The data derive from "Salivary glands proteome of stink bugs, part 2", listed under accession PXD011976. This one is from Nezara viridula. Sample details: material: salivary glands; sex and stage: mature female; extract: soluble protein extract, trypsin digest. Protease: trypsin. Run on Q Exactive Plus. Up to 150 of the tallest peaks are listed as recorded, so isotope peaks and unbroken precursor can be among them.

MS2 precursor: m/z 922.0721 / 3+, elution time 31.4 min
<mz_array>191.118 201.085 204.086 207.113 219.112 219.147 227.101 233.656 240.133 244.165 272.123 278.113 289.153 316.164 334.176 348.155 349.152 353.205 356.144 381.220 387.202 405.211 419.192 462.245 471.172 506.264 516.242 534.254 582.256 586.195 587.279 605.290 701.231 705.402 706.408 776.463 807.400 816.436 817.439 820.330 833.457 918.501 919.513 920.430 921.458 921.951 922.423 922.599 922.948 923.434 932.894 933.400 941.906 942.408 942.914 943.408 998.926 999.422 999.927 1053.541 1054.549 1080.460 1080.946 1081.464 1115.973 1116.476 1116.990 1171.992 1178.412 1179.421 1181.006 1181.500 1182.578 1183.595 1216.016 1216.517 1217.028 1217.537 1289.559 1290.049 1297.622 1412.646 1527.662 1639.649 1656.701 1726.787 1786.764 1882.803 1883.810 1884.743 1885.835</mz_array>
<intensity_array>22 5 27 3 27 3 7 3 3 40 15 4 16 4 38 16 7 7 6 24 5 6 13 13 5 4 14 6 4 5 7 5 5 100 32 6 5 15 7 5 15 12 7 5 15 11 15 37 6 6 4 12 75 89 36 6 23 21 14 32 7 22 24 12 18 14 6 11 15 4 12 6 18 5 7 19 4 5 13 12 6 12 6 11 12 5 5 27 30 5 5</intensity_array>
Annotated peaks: y2 +PK (244.165) | y3 +H (381.220) | y3²⁺ (191.118) | y6 +PQV (705.402) | y6²⁺ (353.205) | y7 +Q (833.457) | y9 +GY (1053.541) | y10 +E (1182.578) | y11 +D (1297.622) | y12 +D (1412.646) | y13 +D (1527.662) | y14 +E (1656.701) | y16 +PE (1882.803) | y16²⁺ (941.906) | y17²⁺ +N (998.926) | y18²⁺ +Y (1080.460) | y19²⁺ +A (1115.973) | y21²⁺ +AE (1216.016) | y22²⁺ +F (1289.559) | b3 +SVF (334.176) | b4 +A (405.211) | b5 +E (534.254) | b6 +A (605.290) | y7-NH3 (816.436) | y14-NH3²⁺ (820.330) | y16-H2O²⁺ (932.894) | y16-NH3²⁺ (933.400) | y20-NH3²⁺ (1171.992) | b3-H2O (316.164) | b4-H2O (387.202) | b5-H2O (516.242) | b6-H2O (587.279) | int. AE (201.085) | int. FA (219.112) | int. PE (227.101) | int. AEA (272.123) | int. YN (278.113) | int. FAE (348.155) | int. AYN (349.152) | int. PEE (356.144) | int. FAEA (419.192) | int. PQVH (462.245) | int. PEED (471.172) | int. PEEDD (586.195) | y6 isotope (706.408) | y7-NH3 isotope (817.439) | y16²⁺ isotope (942.408) | y16²⁺ 2nd isotope (942.914) | y16²⁺ 3rd isotope (943.408) | y17²⁺ isotope (999.422) | y17²⁺ 2nd isotope (999.927) | y9 isotope (1054.549) | y19²⁺ isotope (1116.476) | y16 isotope (1883.810)
Interpretation: SVFAEAYNPEEDDDEGYQPQVHPK
Assignment confidence: 99%
PTMs: none; Matched intensity: 74%; Backbone bonds with an ion: 17 of 23; Protein match: cAMP-dependent protein kinase type II regulatory subunit (NEZAVI_LOCUS3738, A0A9P0EDM2); Organism: Nezara viridula